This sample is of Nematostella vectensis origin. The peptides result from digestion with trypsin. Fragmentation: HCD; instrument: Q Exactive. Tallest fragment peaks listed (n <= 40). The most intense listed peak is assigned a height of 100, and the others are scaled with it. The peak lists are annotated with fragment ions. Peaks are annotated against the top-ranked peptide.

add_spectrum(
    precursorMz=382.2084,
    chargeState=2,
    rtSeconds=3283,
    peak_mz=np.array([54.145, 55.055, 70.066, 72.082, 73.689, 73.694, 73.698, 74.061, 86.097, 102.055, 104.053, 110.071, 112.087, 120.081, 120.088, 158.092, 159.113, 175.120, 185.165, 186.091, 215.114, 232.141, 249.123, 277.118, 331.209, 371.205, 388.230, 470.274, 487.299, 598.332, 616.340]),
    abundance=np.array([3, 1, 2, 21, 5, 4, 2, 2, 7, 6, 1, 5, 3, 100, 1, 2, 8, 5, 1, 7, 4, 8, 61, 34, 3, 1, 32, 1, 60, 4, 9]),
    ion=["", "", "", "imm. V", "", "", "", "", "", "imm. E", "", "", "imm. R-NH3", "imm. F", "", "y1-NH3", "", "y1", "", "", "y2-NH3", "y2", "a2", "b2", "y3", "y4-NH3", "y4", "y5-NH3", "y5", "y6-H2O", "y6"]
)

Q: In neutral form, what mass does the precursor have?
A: Computed: 762.402 Da. Method: (m/z − 1.00728) × 2.

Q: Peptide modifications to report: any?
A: Negative.

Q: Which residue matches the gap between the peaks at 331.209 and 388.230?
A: Difference 57.021, in line with glycine (G) (residue mass 57.021).

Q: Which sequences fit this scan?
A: FEVGVGR (99%)

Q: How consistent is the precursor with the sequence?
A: Taking 382.2085 as the calculated m/z, the error equals -0.2 ppm.

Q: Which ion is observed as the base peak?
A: At m/z 120.081 the ion is imm. F, which denotes the immonium ion of phenylalanine.

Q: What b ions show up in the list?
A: b2.

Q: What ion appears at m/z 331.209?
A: The peak at m/z 331.209 is y3: the last 3 residues (VGR), charge 1+.